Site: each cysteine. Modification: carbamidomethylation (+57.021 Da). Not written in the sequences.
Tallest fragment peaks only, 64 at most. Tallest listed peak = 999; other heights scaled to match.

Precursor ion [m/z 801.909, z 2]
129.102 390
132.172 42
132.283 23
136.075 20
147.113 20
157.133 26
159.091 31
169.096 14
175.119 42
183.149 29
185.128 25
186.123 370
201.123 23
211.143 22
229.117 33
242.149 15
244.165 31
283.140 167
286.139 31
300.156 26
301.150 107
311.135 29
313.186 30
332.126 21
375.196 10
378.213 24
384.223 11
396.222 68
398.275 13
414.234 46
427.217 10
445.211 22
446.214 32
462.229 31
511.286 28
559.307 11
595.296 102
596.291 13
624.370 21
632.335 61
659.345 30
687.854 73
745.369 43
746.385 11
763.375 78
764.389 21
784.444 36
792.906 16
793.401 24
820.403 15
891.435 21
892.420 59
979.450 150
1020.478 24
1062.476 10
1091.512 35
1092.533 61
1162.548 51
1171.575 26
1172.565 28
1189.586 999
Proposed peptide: IDGKPLSEMGLSAER (very high, 99%)
Calculated mass: 1601.8083 Da
Matched intensity: 68%
Bond coverage: 12 of 14
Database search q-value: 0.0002
Protein match: Malate dehydrogenase (mdh, D8DU30)
Location: 193-207
Observed mass: 1601.803 Da
Peak identities: 175.119 (y1) | 183.149 (int PL-CO) | 186.123 (int GK) | 201.123 (a2) | 211.143 (int PL) | 229.117 (b2) | 286.139 (b3) | 301.150 (int DGK) | 375.196 (y3) | 396.222 (b4-H2O) | 414.234 (b4) | 427.217 (int PLSE) | 462.229 (y4) | 511.286 (b5) | 595.296 (y11 2+) | 624.370 (b6) | 632.335 (y6) | 659.345 (y12 2+) | 687.854 (y13 2+) | 745.369 (y14 2+) | 763.375 (y7) | 792.906 (precursor-H2O 2+) | 793.401 (precursor-NH3 2+) | 892.420 (y8) | 979.450 (y9) | 1092.533 (y10) | 1171.575 (y11-H2O) | 1172.565 (y11-NH3) | 1189.586 (y11)

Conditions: Sample origin: Segatella baroniae B14. Protein digestion was performed with trypsin. The fragmentation method was HCD, and the measurements were made on Q Exactive HF.